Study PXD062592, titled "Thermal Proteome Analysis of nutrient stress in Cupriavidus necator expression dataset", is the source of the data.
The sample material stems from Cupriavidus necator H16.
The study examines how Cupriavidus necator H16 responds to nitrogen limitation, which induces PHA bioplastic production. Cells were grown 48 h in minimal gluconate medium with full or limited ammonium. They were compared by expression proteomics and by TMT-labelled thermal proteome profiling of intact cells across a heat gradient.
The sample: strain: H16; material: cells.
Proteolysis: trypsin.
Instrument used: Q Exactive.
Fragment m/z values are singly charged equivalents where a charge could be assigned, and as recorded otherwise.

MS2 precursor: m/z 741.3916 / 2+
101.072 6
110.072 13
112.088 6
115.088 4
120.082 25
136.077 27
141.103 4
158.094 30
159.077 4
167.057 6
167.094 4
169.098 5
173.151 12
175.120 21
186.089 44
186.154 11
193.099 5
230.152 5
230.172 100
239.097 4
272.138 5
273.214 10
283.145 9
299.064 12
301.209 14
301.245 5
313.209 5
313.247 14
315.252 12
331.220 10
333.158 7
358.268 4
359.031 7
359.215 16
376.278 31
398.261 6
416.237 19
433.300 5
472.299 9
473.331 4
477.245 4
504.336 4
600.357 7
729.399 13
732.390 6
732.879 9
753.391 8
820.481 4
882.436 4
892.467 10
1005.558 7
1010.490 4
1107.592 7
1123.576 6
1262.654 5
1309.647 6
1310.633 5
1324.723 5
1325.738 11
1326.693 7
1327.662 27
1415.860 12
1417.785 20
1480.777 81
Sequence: [TMT6plex]-ELQEYISTGGR 99%
Modifications: a TMT 6/10/11-plex tag on the N-terminus | Formula: C61[13C]4H105N16[15N]O22 | Theoretical neutral mass: 1480.7725 Da | Error: -2.6 ppm | Cleavages seen: 7 of 10 | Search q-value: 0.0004 | From protein: Cyclic nucleotide-binding domain-containing protein (hoxI, Q79IN9) | Location: 154-164 | Measured neutral mass: 1480.769 Da
Labelled peaks: immonium Q at 101.072 | immonium R-NH3 at 112.088 | immonium Y at 136.077 | y1-NH3 at 158.094 | y1 at 175.120 | tag ion at 230.172 | y3-NH3 at 272.138 | a1 at 331.220 | b1 at 359.215 | b2 at 472.299 | y5 at 477.245 | b3 at 600.357 | b4 at 729.399 | p-H2O^2+ at 732.390 | p-NH3^2+ at 732.879 | y7 at 753.391 | y8 at 882.436 | b5 at 892.467 | b6 at 1005.558 | y9 at 1010.490 | y10 at 1123.576